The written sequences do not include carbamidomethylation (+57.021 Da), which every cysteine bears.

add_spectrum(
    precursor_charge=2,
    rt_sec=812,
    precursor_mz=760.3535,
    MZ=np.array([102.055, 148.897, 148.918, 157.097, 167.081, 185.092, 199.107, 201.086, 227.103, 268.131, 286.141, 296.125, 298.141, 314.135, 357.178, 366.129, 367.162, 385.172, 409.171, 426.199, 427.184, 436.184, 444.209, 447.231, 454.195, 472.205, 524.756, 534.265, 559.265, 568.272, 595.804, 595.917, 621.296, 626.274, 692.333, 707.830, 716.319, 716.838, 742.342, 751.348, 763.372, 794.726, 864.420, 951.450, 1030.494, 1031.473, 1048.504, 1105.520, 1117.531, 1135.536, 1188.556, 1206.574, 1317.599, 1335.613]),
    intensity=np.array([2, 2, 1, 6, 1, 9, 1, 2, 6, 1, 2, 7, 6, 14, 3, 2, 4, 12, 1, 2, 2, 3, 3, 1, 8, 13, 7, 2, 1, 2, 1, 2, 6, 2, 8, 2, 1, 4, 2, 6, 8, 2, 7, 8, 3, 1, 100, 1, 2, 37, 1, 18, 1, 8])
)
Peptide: SPEASPSTAASSGGASR
Match confidence: 0.99
Error: +0.9 ppm | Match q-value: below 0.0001 | From protein: Inosine-5'-monophosphate dehydrogenase (Q4VRV8)
Assigned peaks: E immonium = 102.06; a2 = 157.10; b2-H2O = 167.08; b2 = 185.09; internal PE-CO = 199.11; internal EA = 201.09; internal PE = 227.10; a3 = 286.14; b3-H2O = 296.13; internal PEA = 298.14; b3 = 314.14; a4 = 357.18; b4-H2O = 367.16; b4 = 385.17; a5 = 444.21; y5 = 447.23; b5-H2O = 454.20; b5 = 472.21; y12²⁺ = 524.76; y6 = 534.27; y13-H2O²⁺ = 559.27; y13²⁺ = 568.27; y7 = 621.30; y8 = 692.33; y16-H2O²⁺ = 707.83; y16²⁺ = 716.84; parent-H2O²⁺ = 751.35; y9 = 763.37; y10 = 864.42; y11 = 951.45; y12-H2O = 1030.49; y12-NH3 = 1031.47; y12 = 1048.50; y13-H2O = 1117.53; y13 = 1135.54; y14-H2O = 1188.56; y14 = 1206.57; y15-H2O = 1317.60; y15 = 1335.61

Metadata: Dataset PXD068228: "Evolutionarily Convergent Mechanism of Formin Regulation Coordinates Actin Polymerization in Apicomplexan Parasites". Sample source (organism): Toxoplasma gondii ME49. Proteolysis: trypsin. These spectra were measured on Orbitrap Eclipse.